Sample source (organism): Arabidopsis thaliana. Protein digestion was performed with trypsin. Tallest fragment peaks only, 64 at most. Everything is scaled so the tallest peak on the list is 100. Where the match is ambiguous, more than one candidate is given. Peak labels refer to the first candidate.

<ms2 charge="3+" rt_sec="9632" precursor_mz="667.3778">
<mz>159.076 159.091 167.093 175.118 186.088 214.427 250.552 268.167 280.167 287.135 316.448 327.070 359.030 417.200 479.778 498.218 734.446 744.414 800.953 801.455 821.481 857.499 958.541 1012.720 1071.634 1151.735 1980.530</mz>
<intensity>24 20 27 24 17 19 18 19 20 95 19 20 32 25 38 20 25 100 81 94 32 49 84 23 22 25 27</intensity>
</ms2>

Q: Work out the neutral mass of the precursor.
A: The expression (m/z − 1.00728) × 3 evaluates to 1999.112 Da.

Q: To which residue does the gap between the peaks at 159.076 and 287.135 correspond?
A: Difference 128.059, in line with glutamine (Q) (residue mass 128.059).

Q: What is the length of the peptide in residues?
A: Residue count: 18.

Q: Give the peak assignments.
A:
175.118	y1 +R
734.446	y6
821.481	y7 +S
958.541	y8 +H
479.778	y8(2+)
1071.634	y9 +I
744.414	y13(2+)
800.953	y14(2+) +L
857.499	y15(2+) +I
159.076	b2 +TG
287.135	b3 +Q
186.088	GQ internal
801.455	y14(2+)+i

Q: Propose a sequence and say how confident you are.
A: TGQILSSELIHSVLSFLR
ID confidence: secure, 99%